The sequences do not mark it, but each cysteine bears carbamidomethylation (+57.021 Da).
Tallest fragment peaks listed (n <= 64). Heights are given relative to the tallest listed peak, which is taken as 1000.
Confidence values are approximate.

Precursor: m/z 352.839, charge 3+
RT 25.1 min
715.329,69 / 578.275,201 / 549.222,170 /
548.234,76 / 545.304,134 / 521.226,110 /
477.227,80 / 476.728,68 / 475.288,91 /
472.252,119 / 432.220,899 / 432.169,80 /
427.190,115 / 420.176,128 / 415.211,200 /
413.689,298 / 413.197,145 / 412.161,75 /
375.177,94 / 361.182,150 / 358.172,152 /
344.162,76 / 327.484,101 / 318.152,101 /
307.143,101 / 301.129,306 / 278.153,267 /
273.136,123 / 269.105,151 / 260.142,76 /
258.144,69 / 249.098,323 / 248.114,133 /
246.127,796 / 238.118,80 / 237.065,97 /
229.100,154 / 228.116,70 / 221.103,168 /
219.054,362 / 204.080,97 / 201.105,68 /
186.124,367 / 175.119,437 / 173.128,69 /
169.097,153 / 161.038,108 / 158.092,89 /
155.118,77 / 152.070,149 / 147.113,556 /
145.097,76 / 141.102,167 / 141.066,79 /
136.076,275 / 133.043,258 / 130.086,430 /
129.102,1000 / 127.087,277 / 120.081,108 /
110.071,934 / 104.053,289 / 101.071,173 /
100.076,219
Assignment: NVQHYHMK
Estimated probability: 99%
Modified residues: none
Formula: C46H69N15O12S
Share of listed intensity explained: 40%
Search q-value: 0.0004
Neutral mass: 1055.495 Da
Residues whose order the peaks leave open: N1-Q3
Identified fragments: 129.102 -> y(1)-H2O, 110.071 -> immonium H, 147.113 -> y(1), 130.086 -> y(1)-NH3, 186.124 -> a(2), 413.689 -> y(6)-NH3^2, 104.053 -> immonium M, 136.076 -> immonium Y, 278.153 -> y(2), 578.275 -> y(4), 415.211 -> y(3), 101.071 -> immonium Q, 358.172 -> y(5)^2, 432.169 -> int(YHM), 260.142 -> y(2)-H2O, 715.329 -> y(5)

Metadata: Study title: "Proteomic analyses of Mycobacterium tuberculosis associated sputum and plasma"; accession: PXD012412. The study's record names Mycobacterium tuberculosis and Homo sapiens. Sample conditions: extract: FASP tryptic digest. Enzymatic digestion was performed using trypsin. The measurements used Q Exactive as the mass spectrometer and HCD for fragmentation.